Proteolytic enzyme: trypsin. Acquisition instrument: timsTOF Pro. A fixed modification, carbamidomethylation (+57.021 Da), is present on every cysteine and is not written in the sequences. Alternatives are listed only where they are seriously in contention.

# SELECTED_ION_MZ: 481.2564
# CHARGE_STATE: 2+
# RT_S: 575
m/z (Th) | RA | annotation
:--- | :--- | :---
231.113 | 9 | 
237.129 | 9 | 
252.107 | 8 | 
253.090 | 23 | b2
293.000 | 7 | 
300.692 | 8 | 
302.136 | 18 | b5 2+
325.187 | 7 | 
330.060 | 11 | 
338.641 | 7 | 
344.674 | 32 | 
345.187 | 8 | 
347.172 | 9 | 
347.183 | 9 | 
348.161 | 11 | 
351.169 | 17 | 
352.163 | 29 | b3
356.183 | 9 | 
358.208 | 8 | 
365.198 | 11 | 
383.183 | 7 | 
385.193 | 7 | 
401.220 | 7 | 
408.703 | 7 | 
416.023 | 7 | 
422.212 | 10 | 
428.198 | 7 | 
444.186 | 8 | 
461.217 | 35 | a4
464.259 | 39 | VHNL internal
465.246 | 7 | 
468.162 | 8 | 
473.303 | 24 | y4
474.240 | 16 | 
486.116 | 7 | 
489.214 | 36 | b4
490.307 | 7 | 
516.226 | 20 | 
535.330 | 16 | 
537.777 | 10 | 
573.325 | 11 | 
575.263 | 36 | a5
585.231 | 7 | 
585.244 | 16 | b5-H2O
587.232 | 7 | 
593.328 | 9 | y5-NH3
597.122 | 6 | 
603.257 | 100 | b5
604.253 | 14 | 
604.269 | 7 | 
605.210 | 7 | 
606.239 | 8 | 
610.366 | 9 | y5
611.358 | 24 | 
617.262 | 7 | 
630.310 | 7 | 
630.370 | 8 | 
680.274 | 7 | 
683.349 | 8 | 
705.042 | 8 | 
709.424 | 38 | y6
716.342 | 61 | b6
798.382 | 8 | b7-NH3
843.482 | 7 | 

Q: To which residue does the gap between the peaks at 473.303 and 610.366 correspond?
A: The match is histidine (H): gap 137.063, residue mass 137.059.

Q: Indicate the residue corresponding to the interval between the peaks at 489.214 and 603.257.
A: The gap comes to 114.043. The residue that fits is asparagine (N), residue mass 114.043.

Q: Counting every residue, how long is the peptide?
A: 8 amino acid residues.

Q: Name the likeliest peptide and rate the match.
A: DHVHNLVK
How sure: 0.95

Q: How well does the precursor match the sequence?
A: Calc. m/z 481.2643, error -16.5 ppm.

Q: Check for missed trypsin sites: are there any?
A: No.

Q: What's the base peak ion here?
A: That's b5 at m/z 603.257, in other words the first 5 residues (DHVHN), charge 1+.